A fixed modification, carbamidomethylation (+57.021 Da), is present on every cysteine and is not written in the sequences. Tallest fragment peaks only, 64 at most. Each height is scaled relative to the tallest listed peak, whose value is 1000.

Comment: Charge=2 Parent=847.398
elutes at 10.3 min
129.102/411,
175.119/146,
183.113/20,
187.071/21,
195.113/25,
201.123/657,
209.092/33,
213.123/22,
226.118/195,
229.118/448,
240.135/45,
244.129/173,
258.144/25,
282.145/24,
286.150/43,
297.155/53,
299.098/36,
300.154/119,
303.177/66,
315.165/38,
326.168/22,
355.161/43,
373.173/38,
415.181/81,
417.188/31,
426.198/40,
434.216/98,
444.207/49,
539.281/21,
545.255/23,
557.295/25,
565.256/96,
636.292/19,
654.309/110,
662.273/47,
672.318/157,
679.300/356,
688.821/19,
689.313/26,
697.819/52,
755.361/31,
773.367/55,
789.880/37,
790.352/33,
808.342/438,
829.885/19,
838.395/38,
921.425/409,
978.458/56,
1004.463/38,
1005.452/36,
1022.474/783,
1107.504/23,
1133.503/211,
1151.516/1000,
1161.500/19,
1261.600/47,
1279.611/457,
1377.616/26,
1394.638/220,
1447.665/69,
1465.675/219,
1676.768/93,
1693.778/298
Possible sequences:
- DLADKETLENMMQR (confidence 0.99)
Mods: none; Molecular formula: C68H116N20O26S2; Monoisotopic mass: 1692.7811 Da; Explained intensity: 86%; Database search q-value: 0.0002
Fragment assignments:
mz,ion
175.119,y1
187.071,internal-AD
201.123,a2
229.118,b2
240.135,internal-KE-H2O
244.129,internal-DK
258.144,internal-KE
282.145,b3-H2O
286.150,y2-NH3
300.154,b3
303.177,y2
315.165,internal-ADK
355.161,internal-DKE-H2O
373.173,internal-DKE
415.181,b4
417.188,y3-NH3
434.216,y3
444.207,internal-ADKE
565.256,y4
654.309,b6-H2O
662.273,y5-NH3
672.318,b6
679.300,y5
688.821,y11-H2O^2
689.313,y11-NH3^2
697.819,y11^2
755.361,b7-H2O
773.367,b7
789.880,y13^2
808.342,y6
838.395,prec-H2O^2
921.425,y7
1004.463,y8-H2O
1005.452,y8-NH3
1022.474,y8
1133.503,y9-H2O
1151.516,y9
1261.600,y10-H2O
1279.611,y10
1377.616,y11-NH3
1394.638,y11
1447.665,y12-H2O
1465.675,y12
1693.778,prec

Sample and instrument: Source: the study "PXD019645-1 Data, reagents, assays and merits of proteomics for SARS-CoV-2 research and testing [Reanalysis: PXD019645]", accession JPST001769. Protein cleavage by trypsin. The instrument was Orbitrap Fusion Lumos.